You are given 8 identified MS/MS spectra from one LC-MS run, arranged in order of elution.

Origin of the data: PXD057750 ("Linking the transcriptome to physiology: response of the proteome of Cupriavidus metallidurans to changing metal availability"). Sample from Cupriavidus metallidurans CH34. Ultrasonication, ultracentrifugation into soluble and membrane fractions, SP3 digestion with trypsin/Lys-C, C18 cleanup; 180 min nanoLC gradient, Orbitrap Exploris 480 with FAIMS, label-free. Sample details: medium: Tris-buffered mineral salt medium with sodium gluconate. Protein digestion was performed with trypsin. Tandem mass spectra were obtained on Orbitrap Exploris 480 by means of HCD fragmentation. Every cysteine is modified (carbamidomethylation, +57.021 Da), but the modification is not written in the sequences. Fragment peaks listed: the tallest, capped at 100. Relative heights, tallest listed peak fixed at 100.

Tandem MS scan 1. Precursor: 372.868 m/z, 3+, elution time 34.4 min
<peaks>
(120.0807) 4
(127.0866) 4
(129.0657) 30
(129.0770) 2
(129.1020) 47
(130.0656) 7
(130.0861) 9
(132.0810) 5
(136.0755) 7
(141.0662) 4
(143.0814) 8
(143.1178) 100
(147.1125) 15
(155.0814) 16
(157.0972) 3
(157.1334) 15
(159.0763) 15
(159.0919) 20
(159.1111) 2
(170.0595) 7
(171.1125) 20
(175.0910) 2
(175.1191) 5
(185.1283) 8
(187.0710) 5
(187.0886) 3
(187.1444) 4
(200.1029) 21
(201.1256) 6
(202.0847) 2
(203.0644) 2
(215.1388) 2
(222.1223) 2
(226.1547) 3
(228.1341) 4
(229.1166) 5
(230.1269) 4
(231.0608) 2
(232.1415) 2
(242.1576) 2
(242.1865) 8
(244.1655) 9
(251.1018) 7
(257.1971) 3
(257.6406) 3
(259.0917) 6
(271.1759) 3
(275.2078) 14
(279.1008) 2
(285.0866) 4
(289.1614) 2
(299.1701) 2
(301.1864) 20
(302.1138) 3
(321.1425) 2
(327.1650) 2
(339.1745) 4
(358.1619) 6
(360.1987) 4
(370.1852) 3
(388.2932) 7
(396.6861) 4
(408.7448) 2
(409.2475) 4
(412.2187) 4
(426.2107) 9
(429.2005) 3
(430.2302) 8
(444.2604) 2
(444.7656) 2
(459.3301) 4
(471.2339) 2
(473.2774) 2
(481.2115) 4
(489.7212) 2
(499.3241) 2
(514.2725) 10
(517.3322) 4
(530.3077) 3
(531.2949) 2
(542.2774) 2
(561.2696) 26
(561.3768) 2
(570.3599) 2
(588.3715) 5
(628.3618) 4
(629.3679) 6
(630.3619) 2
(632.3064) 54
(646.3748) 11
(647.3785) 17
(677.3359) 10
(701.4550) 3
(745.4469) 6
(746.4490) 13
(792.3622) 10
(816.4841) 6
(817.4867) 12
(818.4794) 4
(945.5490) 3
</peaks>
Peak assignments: {"y1-18": 129.1020, "a2": 159.0763, "y1": 147.1125, "y2": 275.2078, "y1-17": 130.0861, "y3": 388.2932, "y7": 816.4841, "b2": 187.0710, "y5": 588.3715, "y4": 459.3301, "y6": 701.4550, "y2-18": 257.1971, "y7(2+)": 408.7448, "y5-18": 570.3599}
Plausible peptides: {"DANDIEALKK": 0.90}
Calculated monoisotopic mass: 1115.5823 Da
Bonds covered: 8 of 9

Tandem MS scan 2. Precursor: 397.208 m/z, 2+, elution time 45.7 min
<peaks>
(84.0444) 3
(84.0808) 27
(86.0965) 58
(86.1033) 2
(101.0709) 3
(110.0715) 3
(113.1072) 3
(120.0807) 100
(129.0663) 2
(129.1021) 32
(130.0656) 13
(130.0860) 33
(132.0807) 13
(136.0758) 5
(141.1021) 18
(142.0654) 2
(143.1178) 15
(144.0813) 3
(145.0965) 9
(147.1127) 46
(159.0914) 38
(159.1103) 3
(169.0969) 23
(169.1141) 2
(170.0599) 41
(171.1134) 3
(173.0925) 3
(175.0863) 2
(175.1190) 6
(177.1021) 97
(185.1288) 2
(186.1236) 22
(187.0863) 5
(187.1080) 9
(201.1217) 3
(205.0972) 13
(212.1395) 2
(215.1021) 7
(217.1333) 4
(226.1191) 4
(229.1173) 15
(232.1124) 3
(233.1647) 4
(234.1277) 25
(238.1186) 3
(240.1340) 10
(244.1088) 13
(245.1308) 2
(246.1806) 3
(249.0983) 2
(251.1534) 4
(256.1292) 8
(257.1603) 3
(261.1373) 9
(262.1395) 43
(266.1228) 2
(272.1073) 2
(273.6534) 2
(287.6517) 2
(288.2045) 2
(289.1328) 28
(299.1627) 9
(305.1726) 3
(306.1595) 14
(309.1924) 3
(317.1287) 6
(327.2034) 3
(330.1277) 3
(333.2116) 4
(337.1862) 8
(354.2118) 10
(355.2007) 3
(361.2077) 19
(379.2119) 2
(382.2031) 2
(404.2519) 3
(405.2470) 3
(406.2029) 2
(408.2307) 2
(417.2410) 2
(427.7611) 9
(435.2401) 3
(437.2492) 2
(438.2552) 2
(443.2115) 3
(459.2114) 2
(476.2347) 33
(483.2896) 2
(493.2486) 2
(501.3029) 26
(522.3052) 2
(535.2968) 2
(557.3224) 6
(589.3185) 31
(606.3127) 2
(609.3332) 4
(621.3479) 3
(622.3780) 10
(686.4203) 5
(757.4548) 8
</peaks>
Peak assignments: {"F immonium": 120.0807, "a2": 177.1021, "L/I immonium": 86.0965, "y1": 147.1127, "y2": 262.1395, "y4": 476.2347, "y1-17": 130.0860, "y1-18": 129.1021, "y5": 589.3185, "K-17 immonium": 84.0808, "y3": 361.2077, "int. ID": 229.1173, "b2": 205.0972, "int. DV-28": 187.1080, "int. DV": 215.1021, "b2-18": 187.0863, "int. IDVD": 443.2115, "int. DVD": 330.1277, "int. ID-28": 201.1217, "y4-17": 459.2114}
Plausible peptides: {"GFIDVDK": 0.95}
Calculated monoisotopic mass: 792.4018 Da
Bonds covered: 5 of 6

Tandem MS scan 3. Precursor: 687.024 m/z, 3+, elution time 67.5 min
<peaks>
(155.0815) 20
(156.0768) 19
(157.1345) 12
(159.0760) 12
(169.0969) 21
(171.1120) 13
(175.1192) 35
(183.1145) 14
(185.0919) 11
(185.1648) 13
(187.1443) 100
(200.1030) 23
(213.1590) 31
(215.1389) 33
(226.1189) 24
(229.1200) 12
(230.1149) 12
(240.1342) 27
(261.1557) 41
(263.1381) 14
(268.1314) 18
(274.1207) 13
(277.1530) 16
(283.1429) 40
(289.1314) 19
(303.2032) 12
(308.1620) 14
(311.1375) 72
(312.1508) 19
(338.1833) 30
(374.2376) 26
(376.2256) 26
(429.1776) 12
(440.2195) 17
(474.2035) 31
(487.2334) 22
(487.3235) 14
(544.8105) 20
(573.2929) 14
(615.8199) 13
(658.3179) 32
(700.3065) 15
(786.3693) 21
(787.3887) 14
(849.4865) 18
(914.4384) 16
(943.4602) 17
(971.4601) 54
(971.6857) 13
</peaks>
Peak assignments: {"a2": 187.1443, "b9": 971.4601, "y2": 261.1557, "int. QGP": 283.1429, "b2": 215.1389, "b6": 658.3179, "int. PAA": 240.1342, "y3": 374.2376, "int. GPA": 226.1189, "b7": 786.3693, "y10(2+)": 544.8105, "y7": 849.4865, "a9": 943.4602, "b8": 914.4384, "y4": 487.3235, "b5-18(2+)": 263.1381}
Plausible peptides: {"TIGRDDQQGPAAAQYIINK": 0.99}
Calculated monoisotopic mass: 2058.0494 Da
Bonds covered: 9 of 18

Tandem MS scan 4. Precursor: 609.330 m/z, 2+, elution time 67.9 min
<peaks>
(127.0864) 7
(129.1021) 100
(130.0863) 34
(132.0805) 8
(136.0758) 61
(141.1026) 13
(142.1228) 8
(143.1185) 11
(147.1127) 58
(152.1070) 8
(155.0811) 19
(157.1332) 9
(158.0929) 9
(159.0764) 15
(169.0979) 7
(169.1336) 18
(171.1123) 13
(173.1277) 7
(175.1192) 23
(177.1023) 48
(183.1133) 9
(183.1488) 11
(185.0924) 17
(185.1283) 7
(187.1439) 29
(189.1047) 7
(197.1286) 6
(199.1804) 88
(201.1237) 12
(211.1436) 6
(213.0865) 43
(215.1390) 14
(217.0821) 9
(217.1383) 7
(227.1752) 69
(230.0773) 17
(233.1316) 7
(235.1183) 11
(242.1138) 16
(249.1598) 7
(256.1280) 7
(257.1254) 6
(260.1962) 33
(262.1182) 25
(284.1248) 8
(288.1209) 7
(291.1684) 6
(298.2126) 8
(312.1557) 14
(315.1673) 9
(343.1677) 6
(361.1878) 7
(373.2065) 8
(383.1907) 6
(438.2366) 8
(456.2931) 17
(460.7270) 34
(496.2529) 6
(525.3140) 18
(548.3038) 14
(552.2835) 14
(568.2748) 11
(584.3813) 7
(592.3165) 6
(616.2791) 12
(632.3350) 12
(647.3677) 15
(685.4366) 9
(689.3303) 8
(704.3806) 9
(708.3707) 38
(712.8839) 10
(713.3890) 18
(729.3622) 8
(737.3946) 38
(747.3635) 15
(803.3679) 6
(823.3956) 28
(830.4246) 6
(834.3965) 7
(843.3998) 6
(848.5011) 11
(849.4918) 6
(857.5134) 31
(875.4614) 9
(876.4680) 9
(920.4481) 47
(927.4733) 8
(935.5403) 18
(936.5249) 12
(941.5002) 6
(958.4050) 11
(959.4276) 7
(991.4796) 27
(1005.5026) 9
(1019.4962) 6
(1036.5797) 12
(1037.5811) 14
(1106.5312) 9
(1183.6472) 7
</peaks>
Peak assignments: {"y1-18": 129.1021, "a2": 199.1804, "b2": 227.1752, "y1": 147.1127, "y10": 920.4481, "y8": 708.3707, "y10(2+)": 460.7270, "y1-17": 130.0863, "y9": 823.3956, "y11": 991.4796, "int. GGF": 262.1182, "int. PDV": 312.1557, "y6": 552.2835, "y4": 438.2366, "b3": 298.2126, "int. APD": 284.1248, "y3": 291.1684, "y11(2+)": 496.2529, "int. APDV": 383.1907}
Plausible peptides: {"IIAPDVGGGFGSK": 0.99}
Calculated monoisotopic mass: 1216.6452 Da
Bonds covered: 8 of 12

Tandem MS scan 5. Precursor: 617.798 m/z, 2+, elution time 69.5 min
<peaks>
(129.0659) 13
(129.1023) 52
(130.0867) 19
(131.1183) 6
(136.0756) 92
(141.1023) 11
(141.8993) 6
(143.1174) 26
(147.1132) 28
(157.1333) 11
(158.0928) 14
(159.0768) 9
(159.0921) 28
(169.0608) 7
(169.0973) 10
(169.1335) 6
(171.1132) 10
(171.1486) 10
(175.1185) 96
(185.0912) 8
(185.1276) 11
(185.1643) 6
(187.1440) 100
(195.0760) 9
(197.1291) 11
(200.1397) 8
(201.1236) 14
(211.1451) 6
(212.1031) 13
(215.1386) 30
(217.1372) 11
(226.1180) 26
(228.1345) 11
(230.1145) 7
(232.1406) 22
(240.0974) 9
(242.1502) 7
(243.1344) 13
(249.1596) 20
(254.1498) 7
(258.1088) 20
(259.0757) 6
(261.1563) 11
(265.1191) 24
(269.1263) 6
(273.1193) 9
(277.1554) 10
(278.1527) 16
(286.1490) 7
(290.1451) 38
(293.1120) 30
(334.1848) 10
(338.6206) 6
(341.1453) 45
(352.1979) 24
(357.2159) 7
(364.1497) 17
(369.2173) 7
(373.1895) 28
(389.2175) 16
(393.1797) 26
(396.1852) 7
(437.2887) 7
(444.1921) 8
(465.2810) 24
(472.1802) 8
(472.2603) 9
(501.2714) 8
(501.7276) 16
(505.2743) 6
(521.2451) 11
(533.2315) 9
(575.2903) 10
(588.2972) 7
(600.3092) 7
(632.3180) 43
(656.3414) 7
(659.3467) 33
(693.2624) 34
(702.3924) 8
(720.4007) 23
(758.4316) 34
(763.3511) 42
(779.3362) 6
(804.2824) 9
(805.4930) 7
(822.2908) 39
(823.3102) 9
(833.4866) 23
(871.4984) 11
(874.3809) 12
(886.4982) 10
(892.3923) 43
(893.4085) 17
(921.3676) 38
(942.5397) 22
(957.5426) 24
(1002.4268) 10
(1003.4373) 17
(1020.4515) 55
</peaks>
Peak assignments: {"a2": 187.1440, "y1": 175.1185, "y8": 1020.4515, "y7": 892.3923, "y5": 632.3180, "y6": 763.3511, "y2": 290.1451, "b2": 215.1386, "W immonium": 159.0921, "y8-17": 1003.4373, "y3": 389.2175, "y8-18(2+)": 501.7276, "y1-17": 158.0928, "y7-18": 874.3809, "b2-18": 197.1291, "y4": 575.2903, "y8-18": 1002.4268, "y2-17": 273.1193}
Plausible peptides: {"TLQEMGWVDR": 0.99}
Calculated monoisotopic mass: 1233.5812 Da
Bonds covered: 8 of 9
Probable co-eluting peptide: LTHLPTGIVVECQDDR [z=3] - b3 352.1979, b4 465.2810, y4 533.2315, y5 693.2624, b7 720.4007, b8 833.4866, y7 921.3676

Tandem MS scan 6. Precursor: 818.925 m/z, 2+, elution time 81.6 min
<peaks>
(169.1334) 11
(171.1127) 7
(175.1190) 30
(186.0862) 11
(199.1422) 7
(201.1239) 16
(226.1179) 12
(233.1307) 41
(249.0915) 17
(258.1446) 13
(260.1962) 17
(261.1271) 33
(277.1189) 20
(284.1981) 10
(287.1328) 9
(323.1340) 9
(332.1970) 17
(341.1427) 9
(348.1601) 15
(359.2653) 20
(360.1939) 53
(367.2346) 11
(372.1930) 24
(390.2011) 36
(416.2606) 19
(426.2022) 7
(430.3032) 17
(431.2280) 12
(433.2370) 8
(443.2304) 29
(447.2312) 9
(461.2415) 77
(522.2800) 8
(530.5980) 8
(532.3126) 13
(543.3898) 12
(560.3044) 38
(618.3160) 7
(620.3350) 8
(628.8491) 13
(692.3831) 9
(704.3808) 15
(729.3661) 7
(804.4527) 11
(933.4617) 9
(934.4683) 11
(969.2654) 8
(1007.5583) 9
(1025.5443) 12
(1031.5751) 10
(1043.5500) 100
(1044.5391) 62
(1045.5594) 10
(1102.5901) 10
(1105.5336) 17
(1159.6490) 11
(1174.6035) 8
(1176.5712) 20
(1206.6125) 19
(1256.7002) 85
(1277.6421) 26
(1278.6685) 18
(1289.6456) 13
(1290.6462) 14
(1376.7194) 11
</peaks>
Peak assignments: {"y11": 1043.5500, "b3": 360.1939, "a2": 233.1307, "b2": 261.1271, "y1": 175.1190, "y13": 1277.6421, "y4": 416.2606, "y12": 1206.6125, "a3": 332.1970, "b4": 431.2280, "y11-18": 1025.5443, "b4-64": 367.2346, "y14": 1376.7194, "int. IVA": 284.1981, "y11(2+)": 522.2800, "y6": 618.3160}
Plausible peptides: {"M(+15.99)IVAYPTGGISDAVAR": 0.90}
Calculated monoisotopic mass: 1635.8290 Da
Bonds covered: 7 of 15
Probable co-eluting peptide: SGLGQTVVVDNKPGAGGLIASSTVAR [z=3] - b3 258.1446, y6 620.3350, y8 804.4527, y13 1159.6490, y14 1256.7002

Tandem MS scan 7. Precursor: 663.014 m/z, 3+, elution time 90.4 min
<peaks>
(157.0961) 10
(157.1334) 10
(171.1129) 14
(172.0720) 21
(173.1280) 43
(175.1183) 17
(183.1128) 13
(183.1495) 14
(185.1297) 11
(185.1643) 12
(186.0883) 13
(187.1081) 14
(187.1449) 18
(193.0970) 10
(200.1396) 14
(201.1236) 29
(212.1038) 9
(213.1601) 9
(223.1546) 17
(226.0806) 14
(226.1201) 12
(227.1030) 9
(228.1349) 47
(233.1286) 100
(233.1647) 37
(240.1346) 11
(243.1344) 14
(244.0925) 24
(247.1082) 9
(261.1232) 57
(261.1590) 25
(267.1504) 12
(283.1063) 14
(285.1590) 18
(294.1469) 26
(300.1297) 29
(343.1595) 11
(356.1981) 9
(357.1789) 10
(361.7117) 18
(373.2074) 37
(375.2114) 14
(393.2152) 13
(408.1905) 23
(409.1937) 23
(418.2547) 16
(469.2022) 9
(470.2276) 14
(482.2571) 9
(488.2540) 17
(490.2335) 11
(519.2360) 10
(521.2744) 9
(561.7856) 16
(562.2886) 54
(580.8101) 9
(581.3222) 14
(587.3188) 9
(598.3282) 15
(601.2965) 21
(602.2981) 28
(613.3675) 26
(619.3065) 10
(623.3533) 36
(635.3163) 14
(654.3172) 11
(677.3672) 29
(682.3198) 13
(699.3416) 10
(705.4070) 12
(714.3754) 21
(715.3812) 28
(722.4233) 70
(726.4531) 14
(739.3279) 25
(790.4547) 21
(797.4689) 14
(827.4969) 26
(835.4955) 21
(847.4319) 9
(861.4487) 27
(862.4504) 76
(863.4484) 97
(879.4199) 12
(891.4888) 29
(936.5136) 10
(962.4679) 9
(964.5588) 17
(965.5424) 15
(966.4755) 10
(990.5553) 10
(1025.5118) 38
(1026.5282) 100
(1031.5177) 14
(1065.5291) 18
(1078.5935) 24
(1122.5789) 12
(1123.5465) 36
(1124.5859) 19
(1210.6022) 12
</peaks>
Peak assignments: {"y8": 891.4888, "y6": 677.3672, "b3": 300.1297, "y2": 294.1469, "y8-64": 827.4969, "y6-64": 613.3675, "b2": 172.0720, "y7": 790.4547, "b3-17": 283.1063, "b5": 470.2276, "y7-64": 726.4531, "y3": 393.2152, "y9": 990.5553}
Plausible peptides: {"GNQVALGGDGQVTLGNIVM(+15.99)K": 0.90}
Calculated monoisotopic mass: 1986.0204 Da
Bonds covered: 9 of 19

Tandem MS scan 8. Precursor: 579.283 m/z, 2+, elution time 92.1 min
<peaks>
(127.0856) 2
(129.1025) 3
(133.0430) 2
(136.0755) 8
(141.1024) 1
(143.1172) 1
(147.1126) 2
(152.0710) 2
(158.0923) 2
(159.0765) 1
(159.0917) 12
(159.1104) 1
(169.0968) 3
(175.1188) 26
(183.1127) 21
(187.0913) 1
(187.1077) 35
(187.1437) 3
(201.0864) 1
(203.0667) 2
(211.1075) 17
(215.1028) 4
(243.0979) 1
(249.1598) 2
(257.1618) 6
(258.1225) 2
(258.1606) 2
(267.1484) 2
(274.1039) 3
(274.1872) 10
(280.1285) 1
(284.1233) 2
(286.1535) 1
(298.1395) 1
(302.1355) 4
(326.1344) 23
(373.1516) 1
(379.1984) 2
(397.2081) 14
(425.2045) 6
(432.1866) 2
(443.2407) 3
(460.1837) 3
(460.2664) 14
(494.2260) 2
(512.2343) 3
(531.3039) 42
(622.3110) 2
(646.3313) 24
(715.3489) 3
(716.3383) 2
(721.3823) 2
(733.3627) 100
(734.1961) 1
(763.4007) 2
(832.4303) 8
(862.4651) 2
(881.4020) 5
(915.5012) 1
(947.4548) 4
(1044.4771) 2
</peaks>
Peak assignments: {"y1": 175.1188, "W immonium": 159.0917, "Y immonium": 136.0755, "y6": 881.4020, "y1-17": 158.0923, "y7": 1044.4771, "a2": 249.1598, "y4": 622.3110, "y5": 721.3823, "C(cam) immonium": 133.0430}
Plausible peptides: {"IYCVNWFR": 0.90}
Calculated monoisotopic mass: 1156.5488 Da
Bonds covered: 5 of 7